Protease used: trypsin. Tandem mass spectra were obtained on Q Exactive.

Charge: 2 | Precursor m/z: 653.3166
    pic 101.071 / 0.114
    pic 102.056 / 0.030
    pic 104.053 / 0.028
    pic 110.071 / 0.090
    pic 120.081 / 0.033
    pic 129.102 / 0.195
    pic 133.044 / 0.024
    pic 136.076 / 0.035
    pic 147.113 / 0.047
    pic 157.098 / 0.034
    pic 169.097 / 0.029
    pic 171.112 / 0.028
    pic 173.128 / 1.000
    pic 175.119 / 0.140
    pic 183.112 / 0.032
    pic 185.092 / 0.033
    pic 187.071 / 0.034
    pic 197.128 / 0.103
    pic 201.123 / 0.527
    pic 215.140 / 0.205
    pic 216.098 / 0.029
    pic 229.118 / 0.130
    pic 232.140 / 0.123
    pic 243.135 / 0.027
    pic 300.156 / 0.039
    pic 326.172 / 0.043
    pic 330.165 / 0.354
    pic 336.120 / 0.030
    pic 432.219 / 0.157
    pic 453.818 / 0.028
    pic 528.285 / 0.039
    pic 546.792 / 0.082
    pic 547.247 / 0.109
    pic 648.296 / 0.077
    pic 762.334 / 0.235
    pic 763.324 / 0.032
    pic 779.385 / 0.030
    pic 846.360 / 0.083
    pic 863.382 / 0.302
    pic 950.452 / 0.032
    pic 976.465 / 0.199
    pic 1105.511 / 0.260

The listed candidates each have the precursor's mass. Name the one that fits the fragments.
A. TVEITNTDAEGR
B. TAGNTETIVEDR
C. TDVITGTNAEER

A, that is, TVEITNTDAEGR.

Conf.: almost certain
Labelled peaks:
m/z 175.119: y1
m/z 232.140: y2
m/z 432.219: y4
m/z 547.247: y5
m/z 648.296: y6
m/z 762.334: y7
m/z 863.382: y8
m/z 976.465: y9
m/z 1105.511: y10
m/z 201.123: b2
m/z 330.165: b3
m/z 846.360: y8-NH3
m/z 183.112: b2-H2O
m/z 173.128: a2
m/z 187.071: int DA
m/z 197.128: int IT-H2O
m/z 215.140: int IT
m/z 216.098: int TN
m/z 229.118: int VE
m/z 243.135: int EI
m/z 102.056: imm. E